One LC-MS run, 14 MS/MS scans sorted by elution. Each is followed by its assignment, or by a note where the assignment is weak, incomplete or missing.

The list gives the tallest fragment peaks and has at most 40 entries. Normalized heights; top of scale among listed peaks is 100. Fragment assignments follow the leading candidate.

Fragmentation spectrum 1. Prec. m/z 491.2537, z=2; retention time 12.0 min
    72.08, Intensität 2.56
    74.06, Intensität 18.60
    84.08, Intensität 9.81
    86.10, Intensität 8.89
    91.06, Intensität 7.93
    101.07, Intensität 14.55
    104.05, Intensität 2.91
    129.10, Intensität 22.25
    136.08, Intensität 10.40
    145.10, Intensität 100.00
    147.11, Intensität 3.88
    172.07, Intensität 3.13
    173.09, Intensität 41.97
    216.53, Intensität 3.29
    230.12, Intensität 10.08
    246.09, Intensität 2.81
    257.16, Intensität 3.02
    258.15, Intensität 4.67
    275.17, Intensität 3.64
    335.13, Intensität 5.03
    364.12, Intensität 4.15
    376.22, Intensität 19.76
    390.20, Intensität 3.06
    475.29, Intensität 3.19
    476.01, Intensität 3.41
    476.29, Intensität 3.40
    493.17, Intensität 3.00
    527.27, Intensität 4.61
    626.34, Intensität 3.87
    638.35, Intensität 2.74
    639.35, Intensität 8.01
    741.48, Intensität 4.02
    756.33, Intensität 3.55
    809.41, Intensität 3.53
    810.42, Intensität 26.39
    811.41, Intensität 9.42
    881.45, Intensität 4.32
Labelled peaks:
72.08: imm(V)
74.06: a1+
84.08: imm(K-NH3)
101.07: imm(Q)
129.10: y1-H2O+
136.08: imm(Y)
145.10: a2+
147.11: y1+
172.07: internal-GN
173.09: b2+
230.12: b3+
257.16: y2-H2O+
258.15: y2-NH3+
275.17: y2+
335.13: internal-GNY
376.22: y3+
475.29: y4+
638.35: y5+
809.41: y7+
Candidate sequences:
#1 TAGNYVTQK [0.99]
PTMs: none
Calculated monoisotopic mass: 980.4927 Da
Precursor mass error: +0.1 ppm
Intensity explained: 73%

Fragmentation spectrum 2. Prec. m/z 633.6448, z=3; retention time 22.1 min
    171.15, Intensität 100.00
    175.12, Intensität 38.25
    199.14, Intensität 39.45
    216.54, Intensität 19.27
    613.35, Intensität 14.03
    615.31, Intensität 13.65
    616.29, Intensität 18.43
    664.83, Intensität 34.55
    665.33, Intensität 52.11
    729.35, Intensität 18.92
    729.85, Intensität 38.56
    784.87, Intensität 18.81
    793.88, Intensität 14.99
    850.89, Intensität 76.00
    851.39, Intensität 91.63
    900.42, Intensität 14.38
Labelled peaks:
171.15: a2+
175.12: y1+
199.14: b2+
613.35: y5+
664.83: y12++
665.33: y12++ isotope
729.35: b7+
784.87: y14-NH3++
850.89: y15++
851.39: y15++ isotope
900.42: y16++
Candidate sequences:
#1 VVDQETGAELEDNRPAR [0.90]
PTMs: none
Calculated monoisotopic mass: 1897.9130 Da
Precursor mass error: -0.2 ppm
Intensity explained: 83%

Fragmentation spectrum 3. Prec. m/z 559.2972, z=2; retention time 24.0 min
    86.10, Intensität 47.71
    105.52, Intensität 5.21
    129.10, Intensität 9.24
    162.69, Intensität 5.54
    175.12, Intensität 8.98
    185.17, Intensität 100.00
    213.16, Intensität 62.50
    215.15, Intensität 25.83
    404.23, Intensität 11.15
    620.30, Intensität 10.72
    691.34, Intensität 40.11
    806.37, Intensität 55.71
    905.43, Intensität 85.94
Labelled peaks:
86.10: imm(L/I)
175.12: y1+
185.17: a2+
213.16: b2+
404.23: y3+
620.30: y5+
691.34: y6+
806.37: y7+
905.43: y8+
Candidate sequences:
#1 LVVDATDTQR [0.99]
PTMs: none
Calculated monoisotopic mass: 1116.5775 Da
Precursor mass error: +2.1 ppm
Intensity explained: 90%

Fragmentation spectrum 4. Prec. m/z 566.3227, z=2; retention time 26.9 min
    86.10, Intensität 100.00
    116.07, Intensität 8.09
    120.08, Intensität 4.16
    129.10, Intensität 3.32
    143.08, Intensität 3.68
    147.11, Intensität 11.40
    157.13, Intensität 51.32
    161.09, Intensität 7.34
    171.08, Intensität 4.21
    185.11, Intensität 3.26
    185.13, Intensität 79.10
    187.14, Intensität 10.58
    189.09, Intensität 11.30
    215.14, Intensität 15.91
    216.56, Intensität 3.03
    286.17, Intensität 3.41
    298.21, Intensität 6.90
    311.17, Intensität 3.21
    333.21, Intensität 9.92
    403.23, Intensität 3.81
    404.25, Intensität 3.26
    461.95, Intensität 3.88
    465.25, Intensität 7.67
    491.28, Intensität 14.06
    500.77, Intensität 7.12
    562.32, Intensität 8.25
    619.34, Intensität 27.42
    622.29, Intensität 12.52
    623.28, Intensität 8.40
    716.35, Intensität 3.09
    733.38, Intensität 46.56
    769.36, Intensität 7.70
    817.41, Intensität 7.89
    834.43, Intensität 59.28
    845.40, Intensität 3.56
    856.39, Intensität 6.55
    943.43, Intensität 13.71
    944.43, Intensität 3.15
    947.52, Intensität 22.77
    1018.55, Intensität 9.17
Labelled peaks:
86.10: imm(L/I)
129.10: y1-H2O+
147.11: y1+
157.13: a2+
185.13: b2+
187.14: internal-LT-CO
215.14: internal-LT
286.17: internal-ALT
298.21: b3+
333.21: y3+
404.25: y4+
465.25: y10-H2O++
491.28: y5+
500.77: y11-H2O++
562.32: y6+
619.34: y7+
716.35: y8-NH3+
733.38: y8+
817.41: y9-NH3+
834.43: y9+
947.52: y10+
1018.55: y11+
Candidate sequences:
#1 LALTNGASASVK [0.99]
PTMs: none
Calculated monoisotopic mass: 1130.6295 Da
Precursor mass error: +1.2 ppm
Intensity explained: 82%
Likely also present: STSSFSC(cam)LSR, charge 2, m/z 566.26; its peaks: b2+ 189.09, y5+ 622.29, y6+ 769.36, y7+ 856.39, y8+ 943.43

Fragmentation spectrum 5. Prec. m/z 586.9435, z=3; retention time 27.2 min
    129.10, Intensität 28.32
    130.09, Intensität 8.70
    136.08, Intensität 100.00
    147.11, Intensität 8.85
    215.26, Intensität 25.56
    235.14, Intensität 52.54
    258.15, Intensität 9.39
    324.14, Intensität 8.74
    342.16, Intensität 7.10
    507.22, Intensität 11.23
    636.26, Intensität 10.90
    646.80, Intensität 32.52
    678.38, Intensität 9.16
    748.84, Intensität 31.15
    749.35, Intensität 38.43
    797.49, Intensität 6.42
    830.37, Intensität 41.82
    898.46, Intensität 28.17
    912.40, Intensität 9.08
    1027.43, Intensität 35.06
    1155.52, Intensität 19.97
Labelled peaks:
129.10: y1-H2O+
130.09: y1-NH3+
136.08: imm(Y)
147.11: y1+
235.14: a2+
258.15: y2-H2O+
342.16: internal-GFH
507.22: y4+
636.26: y5+
646.80: y10++
748.84: y12++
749.35: y6+
830.37: y13++
912.40: y7+
1027.43: y8+
1155.52: y9+
Candidate sequences:
#1 VYGFHKDYIEC(cam)AEK [0.99]
PTMs: carbamidomethylation on C11
Calculated monoisotopic mass: 1757.8083 Da
Precursor mass error: +0.2 ppm
Intensity explained: 85%

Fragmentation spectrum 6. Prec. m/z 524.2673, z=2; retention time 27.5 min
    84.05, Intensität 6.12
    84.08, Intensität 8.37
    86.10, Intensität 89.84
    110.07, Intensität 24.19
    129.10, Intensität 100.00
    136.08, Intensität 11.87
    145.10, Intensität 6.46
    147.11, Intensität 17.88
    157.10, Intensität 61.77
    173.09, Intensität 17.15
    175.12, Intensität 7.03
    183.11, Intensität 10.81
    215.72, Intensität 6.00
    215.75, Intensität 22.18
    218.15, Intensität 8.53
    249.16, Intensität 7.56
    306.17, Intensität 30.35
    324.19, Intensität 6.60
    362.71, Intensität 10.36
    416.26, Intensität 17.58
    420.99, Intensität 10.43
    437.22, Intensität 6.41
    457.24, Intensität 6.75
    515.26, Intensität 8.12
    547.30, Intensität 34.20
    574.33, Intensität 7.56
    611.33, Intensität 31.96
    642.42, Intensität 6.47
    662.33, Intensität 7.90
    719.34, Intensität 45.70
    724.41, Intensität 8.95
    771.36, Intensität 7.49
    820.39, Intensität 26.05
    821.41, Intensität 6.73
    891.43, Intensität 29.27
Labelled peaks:
86.10: imm(L/I)
129.10: a2+
145.10: internal-AT-CO
157.10: b2+
173.09: internal-AT
175.12: y1+
416.26: y4+
437.22: y9-H2O++
515.26: precursor-H2O++
547.30: y5+
662.33: y6+
719.34: y7+
820.39: y8+
891.43: y9+
Candidate sequences:
#1 GVATGDMGIAR [0.99]
PTMs: none
Calculated monoisotopic mass: 1046.5179 Da
Precursor mass error: +2.1 ppm
Intensity explained: 64%

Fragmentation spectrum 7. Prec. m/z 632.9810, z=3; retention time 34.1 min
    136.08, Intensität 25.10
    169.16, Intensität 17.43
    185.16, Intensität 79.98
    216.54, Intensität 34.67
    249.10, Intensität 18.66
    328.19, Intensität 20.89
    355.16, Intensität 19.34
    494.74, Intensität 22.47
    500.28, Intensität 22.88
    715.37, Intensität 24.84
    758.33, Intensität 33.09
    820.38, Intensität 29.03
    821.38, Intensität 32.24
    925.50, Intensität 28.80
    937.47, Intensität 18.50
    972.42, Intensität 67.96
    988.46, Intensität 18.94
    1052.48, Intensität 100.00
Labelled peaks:
355.16: b4-NH3+
500.28: y4+
715.37: y6+
758.33: b8+
925.50: y8+
972.42: b10+
Candidate sequences:
#1 KAGDEDAAVDPLTNPEVR [0.60]
#2 something else [0.40]

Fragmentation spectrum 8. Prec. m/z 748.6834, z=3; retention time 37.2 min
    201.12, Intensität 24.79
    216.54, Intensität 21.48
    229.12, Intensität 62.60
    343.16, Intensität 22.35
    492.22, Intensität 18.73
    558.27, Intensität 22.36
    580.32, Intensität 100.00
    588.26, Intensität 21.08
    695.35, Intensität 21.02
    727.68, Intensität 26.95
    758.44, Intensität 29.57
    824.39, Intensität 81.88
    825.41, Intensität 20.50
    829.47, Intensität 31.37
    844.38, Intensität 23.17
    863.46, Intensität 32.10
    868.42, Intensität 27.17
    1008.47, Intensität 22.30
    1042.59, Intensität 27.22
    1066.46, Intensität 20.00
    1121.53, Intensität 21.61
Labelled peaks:
201.12: a2+
229.12: b2+
580.32: y4+
695.35: y5+
824.39: y6+
1008.47: y16++
Candidate sequences:
#1 LDSELKNM(ox)QDMVEDYRNK [0.60]
#2 LDSELKNMQDM(ox)VEDYRNK [0.30]
These differ only in where the modification sits.

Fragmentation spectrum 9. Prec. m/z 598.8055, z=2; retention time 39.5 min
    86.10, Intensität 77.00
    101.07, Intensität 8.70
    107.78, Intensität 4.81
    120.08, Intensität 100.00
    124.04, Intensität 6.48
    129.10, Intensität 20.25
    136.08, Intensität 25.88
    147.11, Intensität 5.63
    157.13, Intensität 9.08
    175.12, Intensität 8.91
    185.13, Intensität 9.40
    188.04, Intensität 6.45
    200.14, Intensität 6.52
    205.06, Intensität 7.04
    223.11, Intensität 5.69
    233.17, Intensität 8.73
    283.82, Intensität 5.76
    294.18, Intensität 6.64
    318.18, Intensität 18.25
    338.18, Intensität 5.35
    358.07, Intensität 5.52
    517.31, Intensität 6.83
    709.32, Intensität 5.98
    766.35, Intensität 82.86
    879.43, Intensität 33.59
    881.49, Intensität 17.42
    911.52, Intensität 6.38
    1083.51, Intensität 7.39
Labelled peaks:
86.10: imm(L/I)
101.07: imm(Q)
120.08: imm(F)
136.08: imm(Y)
175.12: y1+
318.18: b3+
338.18: y2+
709.32: y5+
766.35: y6+
879.43: y7+
1083.51: y9+
Candidate sequences:
#1 LGFIGNEQYR [0.99]
PTMs: none
Calculated monoisotopic mass: 1195.5986 Da
Precursor mass error: -1.8 ppm
Intensity explained: 73%

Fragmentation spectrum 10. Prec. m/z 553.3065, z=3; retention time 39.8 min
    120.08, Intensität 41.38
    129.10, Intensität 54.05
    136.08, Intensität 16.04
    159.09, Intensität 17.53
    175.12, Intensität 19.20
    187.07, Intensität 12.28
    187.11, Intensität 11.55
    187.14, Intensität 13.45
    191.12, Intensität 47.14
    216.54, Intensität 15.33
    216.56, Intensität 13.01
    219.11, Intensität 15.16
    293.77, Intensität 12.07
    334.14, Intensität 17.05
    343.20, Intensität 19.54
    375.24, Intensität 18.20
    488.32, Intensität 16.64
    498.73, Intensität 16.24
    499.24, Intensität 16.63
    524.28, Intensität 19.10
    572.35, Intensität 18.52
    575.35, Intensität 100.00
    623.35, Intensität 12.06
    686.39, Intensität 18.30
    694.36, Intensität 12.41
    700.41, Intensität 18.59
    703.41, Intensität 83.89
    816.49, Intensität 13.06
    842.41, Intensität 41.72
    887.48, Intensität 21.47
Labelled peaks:
129.10: a2+
159.09: imm(W)
175.12: y1+
187.07: internal-GE
343.20: y6-H2O++
375.24: y3+
488.32: y4+
575.35: y5+
686.39: y6-NH3+
703.41: y6+
816.49: y7+
842.41: b8+
Candidate sequences:
#1 VGWKGEGQIQSLSLR [0.90]
PTMs: none
Calculated monoisotopic mass: 1656.8948 Da
Precursor mass error: +1.8 ppm
Intensity explained: 55%

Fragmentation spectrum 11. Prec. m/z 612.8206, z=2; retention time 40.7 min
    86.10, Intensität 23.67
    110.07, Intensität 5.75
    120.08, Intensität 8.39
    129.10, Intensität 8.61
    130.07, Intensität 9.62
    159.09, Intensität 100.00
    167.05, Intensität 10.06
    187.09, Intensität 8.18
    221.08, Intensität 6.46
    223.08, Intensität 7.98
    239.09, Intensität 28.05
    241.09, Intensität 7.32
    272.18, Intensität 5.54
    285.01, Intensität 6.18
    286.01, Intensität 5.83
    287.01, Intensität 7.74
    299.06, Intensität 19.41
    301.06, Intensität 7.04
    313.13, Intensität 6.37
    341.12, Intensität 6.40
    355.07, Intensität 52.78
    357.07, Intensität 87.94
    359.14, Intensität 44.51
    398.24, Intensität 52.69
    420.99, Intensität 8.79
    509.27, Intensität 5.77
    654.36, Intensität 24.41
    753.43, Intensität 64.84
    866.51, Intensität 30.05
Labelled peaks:
86.10: imm(L/I)
129.10: y1-H2O+
159.09: imm(W)
341.12: b3-H2O+
359.14: b3+
398.24: y4+
509.27: y5-NH3+
654.36: y6+
753.43: y7+
866.51: y8+
Candidate sequences:
#1 DGWIVQQPGPK [0.90]
PTMs: none
Calculated monoisotopic mass: 1223.6299 Da
Precursor mass error: -2.6 ppm
Intensity explained: 55%

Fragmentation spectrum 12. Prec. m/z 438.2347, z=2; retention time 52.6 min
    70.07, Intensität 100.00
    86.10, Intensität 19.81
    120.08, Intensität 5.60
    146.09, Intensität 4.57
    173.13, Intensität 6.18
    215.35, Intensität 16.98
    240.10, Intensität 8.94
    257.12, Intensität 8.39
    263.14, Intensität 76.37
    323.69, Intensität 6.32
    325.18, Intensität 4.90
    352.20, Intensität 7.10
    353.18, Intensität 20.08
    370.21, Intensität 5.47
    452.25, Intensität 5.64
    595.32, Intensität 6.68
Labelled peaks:
86.10: imm(L/I)
120.08: imm(F)
240.10: b2+
325.18: a3+
353.18: b3+
452.25: y4+
Candidate sequences:
#1 (pyro)-QQLAAFSK [0.90]
PTMs: cyclisation to pyroglutamate on the N-terminus
Calculated monoisotopic mass: 874.4549 Da
Precursor mass error: -0.0 ppm
Intensity explained: 21%

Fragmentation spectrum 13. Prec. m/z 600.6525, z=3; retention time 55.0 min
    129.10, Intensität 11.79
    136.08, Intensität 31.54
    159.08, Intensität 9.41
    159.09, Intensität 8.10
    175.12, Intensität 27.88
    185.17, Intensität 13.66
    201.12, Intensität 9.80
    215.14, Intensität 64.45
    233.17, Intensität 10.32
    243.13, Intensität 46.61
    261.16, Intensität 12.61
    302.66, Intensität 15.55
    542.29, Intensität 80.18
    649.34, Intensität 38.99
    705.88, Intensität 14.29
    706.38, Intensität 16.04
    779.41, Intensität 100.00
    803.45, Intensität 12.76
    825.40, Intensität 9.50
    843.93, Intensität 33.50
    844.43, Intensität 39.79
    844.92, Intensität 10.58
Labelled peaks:
136.08: imm(Y)
175.12: y1+
215.14: a2+
233.17: internal-FL-CO
243.13: b2+
261.16: internal-FL
542.29: y8++
649.34: y10++
705.88: y11++
706.38: y11++ isotope
779.41: y12++
825.40: y6-NH3+
843.93: y13++
844.43: y13++ isotope
Candidate sequences:
#1 IEFLVDQLYAYNRR [0.90]
PTMs: none
Calculated monoisotopic mass: 1798.9366 Da
Precursor mass error: -0.5 ppm
Intensity explained: 85%

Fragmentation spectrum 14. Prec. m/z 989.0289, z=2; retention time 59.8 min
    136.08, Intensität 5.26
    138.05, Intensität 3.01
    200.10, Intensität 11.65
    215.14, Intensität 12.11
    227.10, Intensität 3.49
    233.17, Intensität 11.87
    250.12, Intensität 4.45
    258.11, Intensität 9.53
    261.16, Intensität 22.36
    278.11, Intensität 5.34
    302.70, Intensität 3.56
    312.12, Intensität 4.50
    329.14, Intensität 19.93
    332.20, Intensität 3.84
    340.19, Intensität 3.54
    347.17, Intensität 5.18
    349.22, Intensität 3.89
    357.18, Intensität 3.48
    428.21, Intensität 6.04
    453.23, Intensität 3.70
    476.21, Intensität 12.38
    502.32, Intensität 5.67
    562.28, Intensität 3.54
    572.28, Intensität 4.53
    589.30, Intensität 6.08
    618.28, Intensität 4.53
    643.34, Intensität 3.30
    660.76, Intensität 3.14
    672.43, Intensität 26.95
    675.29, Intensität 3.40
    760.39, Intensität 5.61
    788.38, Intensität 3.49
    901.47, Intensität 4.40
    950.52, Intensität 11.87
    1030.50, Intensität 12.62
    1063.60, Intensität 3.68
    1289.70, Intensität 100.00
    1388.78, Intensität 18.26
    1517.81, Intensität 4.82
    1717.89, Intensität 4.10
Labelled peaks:
136.08: imm(Y)
200.10: internal-AQ
227.10: internal-PE
233.17: a2+
258.11: internal-QE
261.16: b2+
329.14: internal-AQE
332.20: b3+
340.19: internal-PEI
347.17: internal-FAQ
357.18: internal-QEV
428.21: internal-AQEV
476.21: internal-FAQE
502.32: y4+
572.28: b5-NH3+
589.30: b5+
618.28: internal-PEIYD
672.43: y6+
675.29: internal-PEIYDG
950.52: y8+
1063.60: y9+
1289.70: y11+
1388.78: y12+
1517.81: y13+
Candidate sequences:
#1 LFAQEVPEIYDGIIEIK [0.99]
PTMs: none
Calculated monoisotopic mass: 1976.0506 Da
Precursor mass error: -3.7 ppm
Intensity explained: 79%

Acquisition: Protein cleavage by trypsin. Data were collected on Q Exactive HF.